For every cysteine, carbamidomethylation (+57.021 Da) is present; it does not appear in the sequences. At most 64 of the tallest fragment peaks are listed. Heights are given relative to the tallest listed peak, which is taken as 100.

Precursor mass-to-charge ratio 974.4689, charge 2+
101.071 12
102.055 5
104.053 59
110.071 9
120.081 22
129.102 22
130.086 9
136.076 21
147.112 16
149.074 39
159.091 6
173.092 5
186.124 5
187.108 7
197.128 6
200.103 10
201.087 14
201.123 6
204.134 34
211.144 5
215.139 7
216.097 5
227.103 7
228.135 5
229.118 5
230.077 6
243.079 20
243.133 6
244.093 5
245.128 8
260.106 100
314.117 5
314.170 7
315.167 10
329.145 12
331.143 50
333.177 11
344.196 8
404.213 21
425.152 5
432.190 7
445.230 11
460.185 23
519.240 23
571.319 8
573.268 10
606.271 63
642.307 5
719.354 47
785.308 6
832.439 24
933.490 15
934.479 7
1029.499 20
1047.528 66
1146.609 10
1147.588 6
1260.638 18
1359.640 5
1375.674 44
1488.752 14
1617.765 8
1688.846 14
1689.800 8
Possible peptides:
- MQAELDNVNTLLSDAEGK - 99%
Modified residues: none | Chemical formula: C80H134N22O32S | Monoisotopic mass: 1946.9255 Da | Mass error: -1.2 ppm | Share of listed intensity explained: 80% | Cleavages seen: 16 of 17 | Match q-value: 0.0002 | Species: Danio rerio
Annotation:
| m/z | ion |
|---|---|
| 147.11 | y1+ |
| 204.13 | y2+ |
| 333.18 | y3+ |
| 404.21 | y4+ |
| 519.24 | y5+ |
| 606.27 | y6+ |
| 719.35 | y7+ |
| 832.44 | y8+ |
| 933.49 | y9+ |
| 1047.53 | y10+ |
| 1146.61 | y11+ |
| 1260.64 | y12+ |
| 1375.67 | y13+ |
| 1488.75 | y14+ |
| 1688.85 | y16+ |
| 260.11 | b2+ |
| 331.14 | b3+ |
| 460.19 | b4+ |
| 573.27 | b5+ |
| 129.10 | y1-H2O+ |
| 130.09 | y1-NH3+ |
| 186.12 | y2-H2O+ |
| 187.11 | y2-NH3+ |
| 315.17 | y3-H2O+ |
| 243.08 | b2-NH3+ |
| 314.12 | b3-NH3+ |
| 785.31 | b7-NH3+ |
| 432.19 | a4+ |
| 173.09 | internal-AE-CO |
| 197.13 | internal-TL-H2O |
| 200.10 | internal-QA |
| 201.09 | internal-AE |
| 201.12 | internal-LS |
| 215.14 | internal-TL |
| 216.10 | internal-NT |
| 229.12 | internal-LD |
| 230.08 | internal-DN |
| 243.13 | internal-EL |
| 314.17 | internal-AEL |
| 329.15 | internal-QAE |
| 101.07 | immonium Q |
| 102.06 | immonium E |
| 104.05 | immonium M |

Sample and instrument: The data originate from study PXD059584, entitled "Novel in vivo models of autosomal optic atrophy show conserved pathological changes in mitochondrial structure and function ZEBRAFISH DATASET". Sample from Danio rerio. 25 larval heads lysed in LYSE buffer with beads and sonication; iST kit (PreOmics) digestion; C18 nano-LC (Ultimate 3000 RSLCnano) on Q Exactive, HCD; MaxQuant label-free quantification. Conditions of this sample: material: larval heads. The sample was digested using trypsin. Instrument = Q Exactive. Charge deconvolution was applied to those fragments whose charge was readable.